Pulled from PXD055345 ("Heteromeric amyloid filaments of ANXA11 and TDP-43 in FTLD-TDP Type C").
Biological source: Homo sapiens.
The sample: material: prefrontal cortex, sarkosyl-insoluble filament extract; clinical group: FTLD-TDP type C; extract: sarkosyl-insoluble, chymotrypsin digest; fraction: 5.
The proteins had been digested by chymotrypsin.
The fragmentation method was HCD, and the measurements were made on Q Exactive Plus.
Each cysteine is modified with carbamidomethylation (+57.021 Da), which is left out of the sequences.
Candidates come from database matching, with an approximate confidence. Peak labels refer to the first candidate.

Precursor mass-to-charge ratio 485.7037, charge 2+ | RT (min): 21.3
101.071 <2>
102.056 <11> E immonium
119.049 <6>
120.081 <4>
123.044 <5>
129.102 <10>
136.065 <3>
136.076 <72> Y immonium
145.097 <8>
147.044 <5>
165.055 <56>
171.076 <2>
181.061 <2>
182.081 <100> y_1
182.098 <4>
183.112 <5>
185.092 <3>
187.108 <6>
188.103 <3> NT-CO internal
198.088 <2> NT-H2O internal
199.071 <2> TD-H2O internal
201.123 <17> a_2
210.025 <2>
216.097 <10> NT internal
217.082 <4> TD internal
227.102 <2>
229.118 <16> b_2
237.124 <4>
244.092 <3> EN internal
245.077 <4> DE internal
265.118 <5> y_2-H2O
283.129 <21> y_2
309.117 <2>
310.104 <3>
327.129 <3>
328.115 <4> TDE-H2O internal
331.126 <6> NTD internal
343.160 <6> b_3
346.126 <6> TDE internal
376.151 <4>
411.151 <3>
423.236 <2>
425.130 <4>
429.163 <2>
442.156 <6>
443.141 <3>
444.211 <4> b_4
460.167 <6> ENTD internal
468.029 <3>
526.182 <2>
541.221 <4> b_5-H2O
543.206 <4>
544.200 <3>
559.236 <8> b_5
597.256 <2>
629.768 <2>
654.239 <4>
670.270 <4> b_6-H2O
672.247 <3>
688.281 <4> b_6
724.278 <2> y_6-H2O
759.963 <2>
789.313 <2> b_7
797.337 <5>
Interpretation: VENTDETY
Match probability: 99%
Modified residues: none | Precursor error: +0.1 ppm | Matched intensity: 63% | Order not shown by the fragments: V1-E2